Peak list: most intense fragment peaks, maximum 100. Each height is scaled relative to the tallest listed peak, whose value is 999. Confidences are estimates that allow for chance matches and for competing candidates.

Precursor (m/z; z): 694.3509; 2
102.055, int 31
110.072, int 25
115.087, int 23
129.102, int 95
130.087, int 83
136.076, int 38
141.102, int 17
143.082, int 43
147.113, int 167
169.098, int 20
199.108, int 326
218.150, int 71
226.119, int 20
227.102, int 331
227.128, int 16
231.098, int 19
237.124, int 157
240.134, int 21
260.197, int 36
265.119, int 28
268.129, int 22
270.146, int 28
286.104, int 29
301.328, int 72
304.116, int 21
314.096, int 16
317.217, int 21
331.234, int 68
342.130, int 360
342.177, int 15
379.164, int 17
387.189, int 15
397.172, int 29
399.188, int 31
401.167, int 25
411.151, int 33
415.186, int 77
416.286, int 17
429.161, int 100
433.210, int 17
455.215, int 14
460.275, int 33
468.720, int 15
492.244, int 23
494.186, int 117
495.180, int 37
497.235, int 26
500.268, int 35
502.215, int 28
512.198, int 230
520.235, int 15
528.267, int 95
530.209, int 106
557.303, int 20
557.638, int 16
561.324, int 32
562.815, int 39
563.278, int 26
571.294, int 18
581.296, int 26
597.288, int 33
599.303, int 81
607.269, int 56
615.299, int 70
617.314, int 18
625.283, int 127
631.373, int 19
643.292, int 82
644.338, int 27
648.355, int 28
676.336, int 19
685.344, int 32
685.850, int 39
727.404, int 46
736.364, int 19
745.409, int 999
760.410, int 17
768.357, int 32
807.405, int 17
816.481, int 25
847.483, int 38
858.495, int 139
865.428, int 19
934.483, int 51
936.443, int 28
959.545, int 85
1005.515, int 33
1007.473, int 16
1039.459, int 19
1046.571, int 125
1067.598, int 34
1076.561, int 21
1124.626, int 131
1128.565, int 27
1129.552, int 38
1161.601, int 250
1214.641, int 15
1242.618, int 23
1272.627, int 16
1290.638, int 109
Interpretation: PEDSTIPSTELAK
Probability correct: 99%
Mods: none | Formula: C59H98N14O24 | Precursor mass error: -0.4 ppm | Intensity explained: 69% | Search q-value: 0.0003 | Residues whose order the peaks leave open: none
Assignments: Imm-E (102.06) | y1-H2O (129.10) | y1-NH3 (130.09) | y1 (147.11) | a2 (199.11) | y2 (218.15) | b2 (227.10) | internal TE (231.10) | internal DST-H2O (286.10) | internal DST (304.12) | y3 (331.23) | b3 (342.13) | a4 (401.17) | b4-H2O (411.15) | b4 (429.16) | y4 (460.28) | a5 (502.22) | b5-H2O (512.20) | internal PSTEL (528.27) | b5 (530.21) | y5 (561.32) | internal PSTELA (599.30) | a6 (615.30) | b6-H2O (625.28) | b6 (643.29) | y6 (648.36) | parent-H2O^2 (685.34) | parent-H2O^2 13C (685.85) | y7-H2O (727.40) | y7 (745.41) | y8 (858.50) | y9 (959.55) | b10-H2O (1039.46) | y10 (1046.57) | y11 (1161.60) | y12-H2O (1272.63) | y12 (1290.64)

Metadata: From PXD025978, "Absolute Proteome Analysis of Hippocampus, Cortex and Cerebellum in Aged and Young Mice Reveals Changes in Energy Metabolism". Sample from Mus musculus. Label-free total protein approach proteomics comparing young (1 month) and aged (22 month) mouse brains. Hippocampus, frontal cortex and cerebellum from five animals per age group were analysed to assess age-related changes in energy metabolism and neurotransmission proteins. Sample details: strain: C57BL/10J; extract: SDS lysate, MED FASP LysC and trypsin digest. Peptides were generated by digestion with trypsin. Mass spectrometer: Q Exactive HF. Fragmentation method: HCD.